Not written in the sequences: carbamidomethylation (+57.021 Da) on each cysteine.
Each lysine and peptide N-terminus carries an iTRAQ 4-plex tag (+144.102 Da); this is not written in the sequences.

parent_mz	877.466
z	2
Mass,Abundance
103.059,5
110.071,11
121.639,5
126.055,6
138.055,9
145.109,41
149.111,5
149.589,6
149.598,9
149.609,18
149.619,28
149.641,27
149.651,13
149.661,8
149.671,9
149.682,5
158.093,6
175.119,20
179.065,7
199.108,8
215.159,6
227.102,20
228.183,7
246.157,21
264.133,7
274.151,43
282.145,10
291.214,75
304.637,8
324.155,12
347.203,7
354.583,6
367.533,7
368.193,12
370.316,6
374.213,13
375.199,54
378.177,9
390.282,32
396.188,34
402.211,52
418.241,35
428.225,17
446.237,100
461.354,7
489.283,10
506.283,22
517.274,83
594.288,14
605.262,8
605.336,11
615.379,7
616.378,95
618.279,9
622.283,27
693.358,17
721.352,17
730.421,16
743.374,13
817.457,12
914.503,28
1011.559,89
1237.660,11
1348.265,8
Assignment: ETAAPEPPSNPEVK
Probability: 0.99
Chemical formula: C71[13C]6H124N18[15N]2O26 | Calculated mass: 1752.9138 Da | Explained intensity: 68% | Bond coverage: 11 of 13 | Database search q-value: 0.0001 | Residues the ladder does not order: P5-E6, P11-E12
Peak annotations: tag ion 145.109, int PE-CO 199.108, int PE 227.102, a1+ 246.157, int PPS-H2O 264.133, b1+ 274.151, int PPS 282.145, y1+ 291.214, int PEP 324.155, a2+ 347.203, b2+ 375.199, y2+ 390.282, int PPSN 396.188, a3+ 418.241, b3-H2O+ 428.225, b3+ 446.237, y8++ 506.283, b4+ 517.274, y4+ 616.378, int PEPPSN 622.283, y5+ 730.421, b6+ 743.374, y6+ 817.457, y7+ 914.503, y8+ 1011.559, y10+ 1237.660

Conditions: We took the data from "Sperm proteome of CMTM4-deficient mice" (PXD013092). Sample origin: Mus musculus. Sample details: material: sperm; itraq mix: Cmtm4 knockout and wild type. The protease here was trypsin. The instrument used was Q Exactive.